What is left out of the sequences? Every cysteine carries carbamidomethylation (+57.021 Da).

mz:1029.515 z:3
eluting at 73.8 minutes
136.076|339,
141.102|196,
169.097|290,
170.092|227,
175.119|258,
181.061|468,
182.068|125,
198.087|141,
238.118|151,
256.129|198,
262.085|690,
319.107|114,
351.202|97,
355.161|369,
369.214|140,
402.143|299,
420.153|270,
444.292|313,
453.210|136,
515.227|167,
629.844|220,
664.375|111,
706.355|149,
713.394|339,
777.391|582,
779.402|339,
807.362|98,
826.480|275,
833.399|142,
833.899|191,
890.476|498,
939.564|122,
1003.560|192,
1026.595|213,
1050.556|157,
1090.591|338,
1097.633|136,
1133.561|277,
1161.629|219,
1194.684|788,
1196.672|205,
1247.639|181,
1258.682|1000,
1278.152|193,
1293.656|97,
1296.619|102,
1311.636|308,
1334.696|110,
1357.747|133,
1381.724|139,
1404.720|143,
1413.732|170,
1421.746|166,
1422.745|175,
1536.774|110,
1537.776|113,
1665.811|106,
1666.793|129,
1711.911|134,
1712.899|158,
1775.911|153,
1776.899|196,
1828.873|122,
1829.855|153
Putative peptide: NM[Oxidation]GTIGGVISHLDPAADYPASLIAM[Oxidation]DAVVR - 0.99
Mods: oxidation on M2 and oxidation on M25
Elemental formula: C133H216N36O44S2
Monoisotopic mass: 3085.5213 Da
Matched intensity: 75%
Backbone bonds with an ion: 15 of 29
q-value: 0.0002
Order not fixed by the main ion series: N1-M2, I5-D13, P14-A16, M25-D26, A27-V29
Explained peaks: 1258.68 y12, 1194.68 y12-CH4SO, 262.09 b2, 777.39 y7, 890.48 y8, 355.16 internal DPAA, 136.08 immonium Y, 713.39 y7-CH4SO, 1090.59 y10, 444.29 y4, 1311.64 b13, 402.14 b4-H2O, 169.10 internal PA, 826.48 y8-CH4SO, 420.15 b4, 175.12 y1, 629.84 y12 2+, 1161.63 y11, 1026.60 y10-CH4SO, 256.13 internal PAS, 141.10 internal PA-CO, 1003.56 y9, 833.90 b17 2+ 13C, 1247.64 b13-CH4SO, 1422.75 y13 13C, 515.23 b5-H2O, 1421.75 y13, 1775.91 y17, 238.12 internal PAS-H2O, 706.36 y6, 1404.72 y13-NH3, 833.40 b17 2+, 198.09 b2-CH4SO, 369.21 internal PASL, 453.21 internal SHLD, 1097.63 y11-CH4SO, 1711.91 y17-CH4SO, 1357.75 y13-CH4SO, 939.56 y9-CH4SO, 319.11 b3, 1537.78 y14 13C, 1536.77 y14

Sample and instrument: Digest: trypsin. Instrument: Orbitrap Exploris 480; fragmentation: HCD.